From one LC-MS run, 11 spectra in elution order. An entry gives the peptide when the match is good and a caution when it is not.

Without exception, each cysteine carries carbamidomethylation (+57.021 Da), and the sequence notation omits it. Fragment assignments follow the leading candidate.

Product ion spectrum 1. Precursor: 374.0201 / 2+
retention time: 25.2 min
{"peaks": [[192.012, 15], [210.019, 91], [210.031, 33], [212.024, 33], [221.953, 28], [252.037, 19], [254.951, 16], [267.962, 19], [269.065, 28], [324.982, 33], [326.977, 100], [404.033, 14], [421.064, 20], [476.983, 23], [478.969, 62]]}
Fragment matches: no assignments
Best hit: not identified

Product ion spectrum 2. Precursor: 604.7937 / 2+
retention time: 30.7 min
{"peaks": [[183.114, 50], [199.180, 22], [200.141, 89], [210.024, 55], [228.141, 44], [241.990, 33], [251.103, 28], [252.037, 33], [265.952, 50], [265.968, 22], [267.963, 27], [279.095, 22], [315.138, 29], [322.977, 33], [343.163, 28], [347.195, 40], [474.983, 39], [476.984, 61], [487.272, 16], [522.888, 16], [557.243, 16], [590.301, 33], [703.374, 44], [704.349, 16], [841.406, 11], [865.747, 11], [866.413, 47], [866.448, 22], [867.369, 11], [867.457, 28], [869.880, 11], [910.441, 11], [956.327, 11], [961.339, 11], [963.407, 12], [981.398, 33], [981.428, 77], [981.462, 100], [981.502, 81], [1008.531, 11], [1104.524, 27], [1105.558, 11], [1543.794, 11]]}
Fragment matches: 200.141 -> a2; 343.163 -> b3; 347.195 -> y3; 703.374 -> y6; 981.462 -> y8
Best hit: NIDYINEAEK (prob. 0.70); alternatively another sequence or form (prob. 0.30)

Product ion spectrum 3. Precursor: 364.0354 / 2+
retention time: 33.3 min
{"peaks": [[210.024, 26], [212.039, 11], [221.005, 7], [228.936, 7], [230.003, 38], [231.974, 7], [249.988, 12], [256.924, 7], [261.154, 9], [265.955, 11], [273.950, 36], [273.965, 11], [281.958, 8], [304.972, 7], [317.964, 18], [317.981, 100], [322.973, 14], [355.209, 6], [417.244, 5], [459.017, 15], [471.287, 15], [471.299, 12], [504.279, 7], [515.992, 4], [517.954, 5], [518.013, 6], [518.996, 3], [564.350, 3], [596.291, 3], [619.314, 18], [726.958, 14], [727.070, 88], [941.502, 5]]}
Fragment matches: no assignments
Best hit: unknown

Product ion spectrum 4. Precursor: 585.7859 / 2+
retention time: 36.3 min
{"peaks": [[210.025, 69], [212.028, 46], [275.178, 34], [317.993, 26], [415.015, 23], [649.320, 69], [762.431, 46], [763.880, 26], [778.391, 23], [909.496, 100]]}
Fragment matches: 762.431 -> y6; 909.496 -> y7
Best hit: CTFICTIQK (prob. 0.70); alternatively another sequence or form (prob. 0.30)

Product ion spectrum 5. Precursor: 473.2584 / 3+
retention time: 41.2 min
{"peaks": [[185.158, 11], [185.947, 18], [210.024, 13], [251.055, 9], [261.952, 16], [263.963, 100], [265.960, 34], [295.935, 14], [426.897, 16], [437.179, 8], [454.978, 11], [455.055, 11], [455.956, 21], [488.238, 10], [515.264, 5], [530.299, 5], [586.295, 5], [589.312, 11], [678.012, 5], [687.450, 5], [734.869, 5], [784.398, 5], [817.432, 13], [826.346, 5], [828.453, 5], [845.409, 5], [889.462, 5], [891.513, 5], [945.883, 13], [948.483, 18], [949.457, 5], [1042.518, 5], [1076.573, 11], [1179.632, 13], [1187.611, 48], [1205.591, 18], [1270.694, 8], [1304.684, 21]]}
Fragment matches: 589.312 -> y5; 817.432 -> y7; 948.483 -> y8; 1076.573 -> y9; 1187.611 -> y10-18; 1205.591 -> y10; 1304.684 -> y11
Best hit: IVEKMDIEEIAK (prob. 0.85); alternatively another sequence or form (prob. 0.15)
Calculated mass: 1416.7534 Da

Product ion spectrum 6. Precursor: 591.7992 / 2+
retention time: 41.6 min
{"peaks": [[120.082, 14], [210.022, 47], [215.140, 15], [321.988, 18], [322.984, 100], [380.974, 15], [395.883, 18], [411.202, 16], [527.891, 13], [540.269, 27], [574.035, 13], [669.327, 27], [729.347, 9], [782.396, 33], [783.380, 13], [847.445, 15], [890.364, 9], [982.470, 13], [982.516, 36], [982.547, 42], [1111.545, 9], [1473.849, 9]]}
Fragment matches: 540.269 -> y4; 782.396 -> y6; 982.470 -> y8
Best hit: VTAEEIYTEK (prob. 0.80); alternatively another sequence or form (prob. 0.20)

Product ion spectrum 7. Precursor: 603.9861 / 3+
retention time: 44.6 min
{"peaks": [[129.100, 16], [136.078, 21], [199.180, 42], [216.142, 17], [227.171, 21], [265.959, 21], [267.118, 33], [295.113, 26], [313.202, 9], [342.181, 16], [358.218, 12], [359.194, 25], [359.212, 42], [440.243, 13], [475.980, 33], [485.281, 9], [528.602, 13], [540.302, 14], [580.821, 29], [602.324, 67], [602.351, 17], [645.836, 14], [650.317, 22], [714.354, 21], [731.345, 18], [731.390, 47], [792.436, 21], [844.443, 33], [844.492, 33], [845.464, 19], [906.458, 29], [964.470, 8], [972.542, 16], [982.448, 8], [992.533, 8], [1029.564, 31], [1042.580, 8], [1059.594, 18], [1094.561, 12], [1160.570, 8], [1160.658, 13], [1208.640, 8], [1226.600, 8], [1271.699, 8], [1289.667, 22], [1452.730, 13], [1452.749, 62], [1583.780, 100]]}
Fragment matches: no assignments
Best hit: no peptide assigned

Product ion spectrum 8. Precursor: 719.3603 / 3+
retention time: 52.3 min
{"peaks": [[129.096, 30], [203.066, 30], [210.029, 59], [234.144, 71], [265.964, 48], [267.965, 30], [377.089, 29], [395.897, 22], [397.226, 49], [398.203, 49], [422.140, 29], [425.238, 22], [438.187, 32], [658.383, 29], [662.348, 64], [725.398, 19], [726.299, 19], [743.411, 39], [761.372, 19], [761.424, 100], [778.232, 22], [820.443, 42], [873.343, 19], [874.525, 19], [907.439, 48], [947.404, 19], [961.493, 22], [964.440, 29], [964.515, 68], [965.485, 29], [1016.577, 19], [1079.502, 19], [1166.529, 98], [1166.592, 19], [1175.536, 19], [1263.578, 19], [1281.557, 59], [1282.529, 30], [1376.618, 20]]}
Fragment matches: no assignments
Best hit: no confident match

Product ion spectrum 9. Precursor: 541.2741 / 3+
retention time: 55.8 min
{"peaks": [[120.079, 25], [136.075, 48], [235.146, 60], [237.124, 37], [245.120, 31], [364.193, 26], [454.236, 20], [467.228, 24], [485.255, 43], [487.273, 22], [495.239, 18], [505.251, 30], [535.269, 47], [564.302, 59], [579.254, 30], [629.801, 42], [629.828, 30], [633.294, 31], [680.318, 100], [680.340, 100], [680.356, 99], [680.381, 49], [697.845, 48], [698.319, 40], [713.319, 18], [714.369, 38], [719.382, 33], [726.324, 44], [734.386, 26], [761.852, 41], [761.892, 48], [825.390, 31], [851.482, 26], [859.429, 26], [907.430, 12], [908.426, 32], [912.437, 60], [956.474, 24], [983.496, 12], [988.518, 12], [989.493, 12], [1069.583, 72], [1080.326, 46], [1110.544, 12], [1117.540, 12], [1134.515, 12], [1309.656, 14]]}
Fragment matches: no assignments
Best hit: no peptide assigned

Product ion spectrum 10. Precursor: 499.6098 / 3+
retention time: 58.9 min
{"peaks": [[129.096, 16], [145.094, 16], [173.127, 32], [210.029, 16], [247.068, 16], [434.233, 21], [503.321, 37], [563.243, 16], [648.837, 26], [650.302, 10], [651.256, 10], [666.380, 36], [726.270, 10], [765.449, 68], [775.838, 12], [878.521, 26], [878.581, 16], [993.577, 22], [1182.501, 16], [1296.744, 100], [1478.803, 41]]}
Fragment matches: 173.127 -> a2; 503.321 -> y4; 765.449 -> y6; 993.577 -> y8
Best hit: TVTAMDIVYSLKR (prob. 0.60); alternatively another sequence or form (prob. 0.40)

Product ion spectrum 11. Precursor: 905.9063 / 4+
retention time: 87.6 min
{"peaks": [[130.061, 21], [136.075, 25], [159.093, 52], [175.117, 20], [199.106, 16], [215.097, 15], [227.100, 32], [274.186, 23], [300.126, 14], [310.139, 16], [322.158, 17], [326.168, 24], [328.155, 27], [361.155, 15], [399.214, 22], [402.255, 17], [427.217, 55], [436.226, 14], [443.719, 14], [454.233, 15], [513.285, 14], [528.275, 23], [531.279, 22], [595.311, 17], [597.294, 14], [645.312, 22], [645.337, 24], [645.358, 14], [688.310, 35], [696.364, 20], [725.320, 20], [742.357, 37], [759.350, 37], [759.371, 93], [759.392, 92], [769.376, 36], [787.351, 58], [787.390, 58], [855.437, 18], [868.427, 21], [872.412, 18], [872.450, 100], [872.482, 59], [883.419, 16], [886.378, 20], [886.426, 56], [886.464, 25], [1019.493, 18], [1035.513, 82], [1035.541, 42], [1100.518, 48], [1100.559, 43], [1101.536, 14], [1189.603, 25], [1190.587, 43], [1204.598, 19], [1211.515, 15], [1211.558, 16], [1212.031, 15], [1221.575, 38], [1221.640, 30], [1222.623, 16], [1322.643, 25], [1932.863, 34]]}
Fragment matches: no assignments
Best hit: unidentified

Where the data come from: Digestion protease: trypsin.